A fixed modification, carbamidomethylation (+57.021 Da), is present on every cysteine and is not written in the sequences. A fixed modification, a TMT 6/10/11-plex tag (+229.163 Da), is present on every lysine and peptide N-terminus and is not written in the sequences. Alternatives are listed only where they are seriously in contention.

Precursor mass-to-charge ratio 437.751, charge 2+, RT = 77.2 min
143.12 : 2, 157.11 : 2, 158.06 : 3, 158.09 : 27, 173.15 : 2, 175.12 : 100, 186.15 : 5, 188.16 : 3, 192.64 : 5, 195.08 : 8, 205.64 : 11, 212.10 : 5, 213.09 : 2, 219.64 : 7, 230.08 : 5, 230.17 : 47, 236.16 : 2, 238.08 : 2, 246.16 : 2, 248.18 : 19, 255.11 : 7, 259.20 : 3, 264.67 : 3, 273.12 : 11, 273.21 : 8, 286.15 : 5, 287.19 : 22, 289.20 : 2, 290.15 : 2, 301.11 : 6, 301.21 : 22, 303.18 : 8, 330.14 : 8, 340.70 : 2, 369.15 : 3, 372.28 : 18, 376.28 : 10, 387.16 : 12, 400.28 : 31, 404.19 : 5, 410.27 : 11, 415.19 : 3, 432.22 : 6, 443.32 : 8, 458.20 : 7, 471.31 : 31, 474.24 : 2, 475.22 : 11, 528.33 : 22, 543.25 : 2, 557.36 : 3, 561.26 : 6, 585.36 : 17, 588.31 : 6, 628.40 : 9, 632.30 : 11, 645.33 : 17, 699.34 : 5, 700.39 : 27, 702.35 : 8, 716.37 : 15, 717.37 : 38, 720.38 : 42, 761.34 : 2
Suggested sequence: GLAGGDR
How sure: 99%
Modifications: only the fixed ones
Calculated monoisotopic mass: 873.4871 Da
Backbone bonds with an ion: 6 of 6
Organism: Homo sapiens
Precursor neutral mass: 873.487 Da
Interpreted peaks: 157.11 [y1-H2O], 158.09 [y1-NH3], 175.12 [y1], 230.08 [internal GGD], 230.17 [cleaved tag], 259.20 [a1], 273.12 [y2-NH3], 287.19 [b1], 290.15 [y2], 301.11 [internal AGGD], 330.14 [y3-NH3], 372.28 [a2], 387.16 [y4-NH3], 400.28 [b2], 404.19 [y4], 443.32 [a3], 458.20 [y5-NH3], 471.31 [b3], 475.22 [y5], 528.33 [b4], 557.36 [a5], 585.36 [b5], 588.31 [y6], 700.39 [b6]

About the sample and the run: The sample derives from Homo sapiens. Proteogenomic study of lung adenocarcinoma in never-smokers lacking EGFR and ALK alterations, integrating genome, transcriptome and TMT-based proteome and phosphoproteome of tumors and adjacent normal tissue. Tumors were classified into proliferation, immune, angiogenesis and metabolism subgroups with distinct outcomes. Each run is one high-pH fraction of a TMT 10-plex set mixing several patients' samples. Recorded for this sample: material: lung tissue; clinical group: never-smoker lung adenocarcinoma without EGFR or ALK alteration; extract: tryptic peptides, high-pH reversed-phase fraction, global proteome; fraction: 8. The proteins had been digested by trypsin. MS instrument: Q Exactive | fragmentation: HCD.